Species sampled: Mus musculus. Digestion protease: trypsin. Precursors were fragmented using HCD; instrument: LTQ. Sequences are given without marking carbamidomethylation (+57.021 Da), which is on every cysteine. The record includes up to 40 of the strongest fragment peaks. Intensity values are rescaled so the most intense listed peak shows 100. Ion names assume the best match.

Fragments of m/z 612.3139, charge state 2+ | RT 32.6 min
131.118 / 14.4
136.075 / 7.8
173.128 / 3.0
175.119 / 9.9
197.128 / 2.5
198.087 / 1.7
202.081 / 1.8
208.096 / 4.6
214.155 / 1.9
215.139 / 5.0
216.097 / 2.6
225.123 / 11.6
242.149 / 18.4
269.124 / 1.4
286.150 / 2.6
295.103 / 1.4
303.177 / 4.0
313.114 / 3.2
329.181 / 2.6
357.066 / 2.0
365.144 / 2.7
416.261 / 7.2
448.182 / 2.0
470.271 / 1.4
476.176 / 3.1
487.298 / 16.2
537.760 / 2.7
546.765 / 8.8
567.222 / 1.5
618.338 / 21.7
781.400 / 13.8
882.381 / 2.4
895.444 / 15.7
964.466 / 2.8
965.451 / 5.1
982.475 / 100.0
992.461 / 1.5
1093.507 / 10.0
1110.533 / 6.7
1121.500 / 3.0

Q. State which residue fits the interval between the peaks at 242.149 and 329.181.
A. With a residue mass of 87.032, serine (S) matches the gap of 87.032.

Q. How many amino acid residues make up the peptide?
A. Its length is 10 residues.

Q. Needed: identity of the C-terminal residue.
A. Arginine, i.e. R.

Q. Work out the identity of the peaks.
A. 175.119 y1; 303.177 y2; 416.261 y3; 487.298 y4; 618.338 y5; 781.400 y6; 895.444 y7; 982.475 y8; 1110.533 y9; 242.149 b2; 329.181 b3; 286.150 y2-NH3; 470.271 y4-NH3; 964.466 y8-H2O; 965.451 y8-NH3; 1093.507 y9-NH3; 546.765 y9-H2O++; 225.123 b2-NH3; 214.155 a2; 198.087 internal QS-H2O; 202.081 internal SN; 216.097 internal QS; 365.144 internal SNY; 136.075 imm(Y)

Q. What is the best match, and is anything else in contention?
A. IQSNYMALQR
P(correct): 99%
Competing matches: -

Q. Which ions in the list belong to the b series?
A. b2 and b3.

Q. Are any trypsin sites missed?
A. No site was missed.